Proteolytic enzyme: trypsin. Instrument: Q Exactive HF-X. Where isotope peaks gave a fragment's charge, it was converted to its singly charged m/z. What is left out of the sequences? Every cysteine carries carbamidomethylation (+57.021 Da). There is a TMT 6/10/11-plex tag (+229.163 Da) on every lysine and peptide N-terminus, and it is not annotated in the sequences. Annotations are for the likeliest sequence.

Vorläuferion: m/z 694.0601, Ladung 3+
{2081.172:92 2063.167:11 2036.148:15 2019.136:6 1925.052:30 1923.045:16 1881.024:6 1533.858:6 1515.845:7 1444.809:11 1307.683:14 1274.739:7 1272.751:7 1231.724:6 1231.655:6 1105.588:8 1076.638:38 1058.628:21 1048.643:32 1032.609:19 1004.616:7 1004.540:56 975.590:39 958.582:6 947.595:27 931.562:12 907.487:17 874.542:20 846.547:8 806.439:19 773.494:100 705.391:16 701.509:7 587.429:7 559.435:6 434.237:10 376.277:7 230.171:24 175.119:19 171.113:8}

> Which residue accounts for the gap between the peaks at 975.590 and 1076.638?
With a residue mass of 101.048, threonine (T) matches the gap of 101.048.

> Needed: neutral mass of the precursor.
Using (m/z − 1.00728) × 3, the mass is 2079.158 Da.

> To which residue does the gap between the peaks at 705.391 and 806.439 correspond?
A difference of 101.048 is observed; it matches threonine (T), residue mass 101.048.

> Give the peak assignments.
m/z 175.12: y1 +R
m/z 434.24: y4 +TAS
m/z 705.39: y7 +SAI
m/z 806.44: y8 +T
m/z 907.49: y9 +T
m/z 1004.54: y10 +P
m/z 1105.59: y11 +T
m/z 1307.68: y13 +TT
m/z 587.43: b1 +K
m/z 773.49: b3 +AD
m/z 874.54: b4 +T
m/z 975.59: b5 +T
m/z 1076.64: b6 +T
m/z 1274.74: b8 +PT
m/z 1533.86: b11 +TSA
m/z 1058.63: b6-H2O
m/z 1444.81: b10-H2O
m/z 1515.85: b11-H2O
m/z 559.44: a1
m/z 846.55: a4
m/z 947.60: a5
m/z 1048.64: a6
m/z 230.17: whole tag

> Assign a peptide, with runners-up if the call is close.
  KADTTTPTTSAITASR (0.99)

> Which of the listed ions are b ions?
b1, b3, b4, b5, b6, b8 and b11.